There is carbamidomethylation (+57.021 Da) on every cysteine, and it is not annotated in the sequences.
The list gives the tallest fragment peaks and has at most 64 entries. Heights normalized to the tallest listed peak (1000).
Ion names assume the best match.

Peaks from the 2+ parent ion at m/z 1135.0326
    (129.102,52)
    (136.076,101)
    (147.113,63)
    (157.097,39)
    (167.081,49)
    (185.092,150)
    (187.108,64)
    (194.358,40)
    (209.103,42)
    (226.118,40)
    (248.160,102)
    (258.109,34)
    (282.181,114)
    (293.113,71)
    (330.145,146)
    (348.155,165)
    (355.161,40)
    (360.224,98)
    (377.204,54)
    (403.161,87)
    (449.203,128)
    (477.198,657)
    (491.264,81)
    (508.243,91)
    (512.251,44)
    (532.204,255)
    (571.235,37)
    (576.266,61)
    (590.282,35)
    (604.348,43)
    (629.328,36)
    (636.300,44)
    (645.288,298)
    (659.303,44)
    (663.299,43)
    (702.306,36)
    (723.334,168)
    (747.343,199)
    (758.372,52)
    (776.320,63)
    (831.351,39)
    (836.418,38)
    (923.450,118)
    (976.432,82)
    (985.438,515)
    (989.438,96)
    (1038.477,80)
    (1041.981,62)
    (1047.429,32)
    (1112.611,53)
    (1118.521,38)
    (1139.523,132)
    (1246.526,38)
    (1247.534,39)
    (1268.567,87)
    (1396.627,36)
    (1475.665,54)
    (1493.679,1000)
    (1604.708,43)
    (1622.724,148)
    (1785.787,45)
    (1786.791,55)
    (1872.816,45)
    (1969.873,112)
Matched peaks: y1-H2O at 129.10, Imm-Y at 136.08, y1 at 147.11, int(PS-CO) at 157.10, int(PS-H2O) at 167.08, int(PS) at 185.09, b2 at 187.11, int(PQ) at 226.12, y2 at 248.16, int(QE) at 258.11, b3-H2O at 282.18, int(YE) at 293.11, int(PSY-H2O) at 330.15, int(PSY) at 348.16, int(EPQ) at 355.16, y3 at 377.20, int(PSYE) at 477.20, y4 at 508.24, int(PQETD) at 571.24, b6-H2O at 629.33, y5 at 636.30, int(PSYEPQ) at 702.31, y6 at 723.33, y13 2+ at 747.34, b7-H2O at 758.37, y7 at 836.42, y8 at 923.45, y17-H2O 2+ at 976.43, y17 2+ at 985.44, y9 at 1038.48, y18 2+ at 1041.98, y10 at 1139.52, y11 at 1268.57, y12 at 1396.63, y13-H2O at 1475.67, y13 at 1493.68, y14-H2O at 1604.71, y14 at 1622.72, y15 at 1785.79, y15 isotope at 1786.79, y16 at 1872.82, y17 at 1969.87
Sequence: VSIPSYEPQETDSLSQMETK
Confidence: 99%
Calculated mass: 2268.0468 Da
Intensity explained: 76%
Source protein: Periplakin (PPL, O60437)
Residues: 747-766
Taxon: Homo sapiens
Neutral mass: 2268.051 Da
Order not shown by the fragments: V1-S2

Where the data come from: Sampled organism(s): Homo sapiens. Sample details: material: saliva; clinical group: healthy; fraction: 6. Fragmentation by HCD.